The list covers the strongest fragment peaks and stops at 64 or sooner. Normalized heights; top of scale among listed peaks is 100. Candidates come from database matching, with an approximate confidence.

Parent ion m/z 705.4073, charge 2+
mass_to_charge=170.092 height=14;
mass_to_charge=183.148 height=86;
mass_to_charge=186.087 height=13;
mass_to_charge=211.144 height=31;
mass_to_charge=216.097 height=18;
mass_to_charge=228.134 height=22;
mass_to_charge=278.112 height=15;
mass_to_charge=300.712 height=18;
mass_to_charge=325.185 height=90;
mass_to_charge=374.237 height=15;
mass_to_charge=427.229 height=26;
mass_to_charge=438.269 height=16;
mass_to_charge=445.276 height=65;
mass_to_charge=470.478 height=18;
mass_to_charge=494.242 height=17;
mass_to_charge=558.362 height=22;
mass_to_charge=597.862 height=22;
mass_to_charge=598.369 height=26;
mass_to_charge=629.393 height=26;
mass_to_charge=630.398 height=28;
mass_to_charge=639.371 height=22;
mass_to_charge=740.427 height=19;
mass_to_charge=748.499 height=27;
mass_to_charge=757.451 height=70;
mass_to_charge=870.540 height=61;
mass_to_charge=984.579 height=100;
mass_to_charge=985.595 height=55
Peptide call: GGTPLNIQAIANIK, firm, 99%
PTMs: none
Formula: C62H108N18O19
Precursor error: -2.7 ppm
Explained intensity: 80%
Bond coverage: 8 of 13
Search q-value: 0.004
Labelled peaks: 183.148 internal PL-CO, 186.087 internal AN, 211.144 internal PL, 216.097 b3, 228.134 internal LN, 325.185 internal PLN, 374.237 y3, 427.229 internal NIQA, 438.269 internal PLNI, 445.276 y4, 558.362 y5, 597.862 y11++, 598.369 y11++ iso1, 629.393 y6, 639.371 y12-H2O++, 740.427 y7-NH3, 757.451 y7, 870.540 y8, 984.579 y9

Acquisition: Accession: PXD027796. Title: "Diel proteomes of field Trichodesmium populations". The sample: organism: Trichodesmium; material: colonies of mixed morphology; setting: open ocean surface, subtropical Atlantic; extract: SDS protein extract, tryptic digest. Cleavage enzyme: trypsin. Mass spectrometer: Q Exactive HF.